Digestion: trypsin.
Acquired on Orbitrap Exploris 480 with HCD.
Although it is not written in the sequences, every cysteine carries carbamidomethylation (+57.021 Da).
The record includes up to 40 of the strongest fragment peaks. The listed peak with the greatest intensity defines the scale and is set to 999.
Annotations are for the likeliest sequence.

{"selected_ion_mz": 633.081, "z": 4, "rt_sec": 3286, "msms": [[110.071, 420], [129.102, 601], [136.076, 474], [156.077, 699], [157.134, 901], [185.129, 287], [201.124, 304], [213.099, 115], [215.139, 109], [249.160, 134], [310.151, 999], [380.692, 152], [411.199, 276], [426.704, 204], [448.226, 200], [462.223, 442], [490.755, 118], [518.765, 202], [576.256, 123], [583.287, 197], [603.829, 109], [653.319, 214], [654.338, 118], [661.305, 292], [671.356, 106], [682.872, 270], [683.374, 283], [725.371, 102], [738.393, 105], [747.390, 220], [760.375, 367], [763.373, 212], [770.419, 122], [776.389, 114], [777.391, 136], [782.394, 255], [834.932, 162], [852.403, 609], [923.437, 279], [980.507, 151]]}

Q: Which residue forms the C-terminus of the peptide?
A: H = histidine.

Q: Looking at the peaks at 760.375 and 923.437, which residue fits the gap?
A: Here the gap is 163.062, a match for tyrosine (Y) with its residue mass of 163.063.

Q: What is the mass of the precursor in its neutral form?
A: 2528.295 Da, calculated as (m/z − 1.00728) × 4.

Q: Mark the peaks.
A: 156.077 is y1 +H, 213.099 is y2 +G, 310.151 is y3 +P, 411.199 is y4 +T, 852.403 is y8, 426.704 is y8^2, 980.507 is y9 +K, 490.755 is y9^2, 682.872 is y13^2, 747.390 is y14^2 +E, 782.394 is y21^3, 185.129 is b2 +AL, 661.305 is b6, 760.375 is b7 +V, 380.692 is b7^2, 923.437 is b8 +Y, 462.223 is b8^2, 518.765 is b9^2 +L, 583.287 is b10^2 +E, 738.393 is y14-H2O^2, 653.319 is b12-H2O^2, 157.134 is a2, 201.124 is internal LS, 215.139 is internal TL, 110.071 is immonium H, 136.076 is immonium Y, 683.374 is y13^2+i

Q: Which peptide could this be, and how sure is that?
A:
* ALSDHHVYLEGTLLKPNMVTPGH: 0.99

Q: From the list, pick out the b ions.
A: b2, b6, b7, b8, b9 and b10.

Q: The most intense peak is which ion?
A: m/z 310.151 is assigned as y3, that is, the last 3 residues (PGH), charge 1+.

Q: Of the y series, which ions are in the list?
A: y1, y2, y3, y4, y8, y9, y13, y14 and y21.